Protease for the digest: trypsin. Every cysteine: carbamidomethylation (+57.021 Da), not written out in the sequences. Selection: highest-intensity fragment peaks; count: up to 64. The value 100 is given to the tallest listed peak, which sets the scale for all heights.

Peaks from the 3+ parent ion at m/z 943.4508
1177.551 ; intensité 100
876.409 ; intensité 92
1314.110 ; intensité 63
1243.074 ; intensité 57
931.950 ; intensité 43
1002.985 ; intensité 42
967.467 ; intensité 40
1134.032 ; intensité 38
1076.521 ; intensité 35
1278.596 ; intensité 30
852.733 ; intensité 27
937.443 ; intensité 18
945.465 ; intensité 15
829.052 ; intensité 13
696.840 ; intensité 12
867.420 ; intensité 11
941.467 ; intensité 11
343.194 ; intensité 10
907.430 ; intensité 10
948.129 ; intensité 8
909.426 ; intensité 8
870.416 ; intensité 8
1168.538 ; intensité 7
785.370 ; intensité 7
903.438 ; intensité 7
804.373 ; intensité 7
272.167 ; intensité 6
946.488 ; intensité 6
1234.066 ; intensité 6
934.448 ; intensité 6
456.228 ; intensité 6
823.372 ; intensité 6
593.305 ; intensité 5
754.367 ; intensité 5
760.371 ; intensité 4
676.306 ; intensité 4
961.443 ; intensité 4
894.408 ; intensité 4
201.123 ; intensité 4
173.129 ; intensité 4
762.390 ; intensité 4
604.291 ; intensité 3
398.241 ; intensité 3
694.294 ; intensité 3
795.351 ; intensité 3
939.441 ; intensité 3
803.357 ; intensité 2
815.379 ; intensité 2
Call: TVAAMSDFAAGANIDGKHYFGINWDR selected as M+1
Confidence: 0.99
Modifications: none
Intensity explained: 85%
Bond coverage: 16 of 25
Precursor neutral mass: 2827.331 Da (M+1 peak)
Assignments: y6 (760.371), y7 (907.430), y9^2+ (604.291), y11^2+ (696.840), y12^2+ (754.367), y15^2+ (903.438), y16^2+ (931.950), y17^2+ (967.467), y18^2+ (1002.985), y19^2+ (1076.521), y20^2+ (1134.032), y21^2+ (1177.551), y22^2+ (1243.074), y23^2+ (1278.596), y23^3+ (852.733), y24^2+ (1314.110), y25^3+ (909.426), b2 (201.123), b4 (343.194), b7 (676.306), b8 (823.372), b9 (894.408), y21-18^2+ (1168.538), y22-18^2+ (1234.066), b5-18 (456.228), b9-18 (876.409), b18-18^2+ (870.416), a2 (173.129), p-17^3+ (937.443)